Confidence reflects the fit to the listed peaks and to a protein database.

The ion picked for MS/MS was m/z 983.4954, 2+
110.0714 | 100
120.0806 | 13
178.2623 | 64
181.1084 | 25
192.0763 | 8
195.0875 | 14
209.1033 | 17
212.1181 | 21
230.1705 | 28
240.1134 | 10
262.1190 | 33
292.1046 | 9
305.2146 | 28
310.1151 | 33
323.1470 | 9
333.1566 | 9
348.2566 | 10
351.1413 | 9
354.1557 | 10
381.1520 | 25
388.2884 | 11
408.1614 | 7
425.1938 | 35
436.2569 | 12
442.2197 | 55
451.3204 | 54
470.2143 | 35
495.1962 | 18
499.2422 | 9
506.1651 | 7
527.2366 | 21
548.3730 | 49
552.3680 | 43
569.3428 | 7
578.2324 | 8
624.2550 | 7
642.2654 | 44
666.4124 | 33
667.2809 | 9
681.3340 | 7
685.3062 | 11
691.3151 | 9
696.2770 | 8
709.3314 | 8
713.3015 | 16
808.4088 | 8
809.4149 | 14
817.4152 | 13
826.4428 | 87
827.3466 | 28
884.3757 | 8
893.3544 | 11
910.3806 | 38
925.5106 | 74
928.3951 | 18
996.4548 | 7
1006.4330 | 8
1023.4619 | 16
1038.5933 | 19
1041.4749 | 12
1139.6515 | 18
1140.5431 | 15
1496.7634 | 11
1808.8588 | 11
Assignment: FNAHGDANTIVC[Carbamidomethyl]NTK[TMTpro]
Confidence: 99%
Mods: carbamidomethylation on C12 and a TMTpro tag on K15; Formula: C77[13C]7H133N23[15N]2O27S; Cleavages seen: 13 of 14; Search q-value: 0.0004; Protein: Galectin-1 (Lgals1, P16045); Position in protein: 50-64; Measured neutral mass: 1964.976 Da
Fragment ions: 451.3204 y1; 552.3680 y2; 666.4124 y3; 826.4428 y4; 925.5106 y5; 1038.5933 y6; 1139.6515 y7; 1496.7634 y11; 817.4152 y12++; 262.1190 b2; 333.1566 b3; 470.2143 b4; 527.2366 b5; 642.2654 b6; 713.3015 b7; 827.3466 b8; 928.3951 b9; 1041.4749 b10; 1140.5431 b11; 809.4149 y4-NH3; 808.4088 y12-H2O++; 624.2550 b6-H2O; 696.2770 b7-NH3; 910.3806 b9-H2O; 1023.4619 b10-H2O; 442.2197 a4; 499.2422 a5; 685.3062 a7; 181.1084 int. AH-CO; 195.0875 int. HG; 209.1033 int. AH; 310.1151 int. HGD; 323.1470 int. NAH; 381.1520 int. AHGD; 110.0714 imm. H; 120.0806 imm. F; 305.2146 whole tag

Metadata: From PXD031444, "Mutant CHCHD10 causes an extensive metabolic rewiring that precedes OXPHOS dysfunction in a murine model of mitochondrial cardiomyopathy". organism=Mus musculus. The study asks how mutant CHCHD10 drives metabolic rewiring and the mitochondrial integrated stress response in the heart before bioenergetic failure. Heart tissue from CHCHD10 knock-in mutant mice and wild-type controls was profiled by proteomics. Conditions of this sample: material: heart. The digestion used trypsin. Instrument used: Orbitrap Fusion Lumos. Fragmentation used: HCD.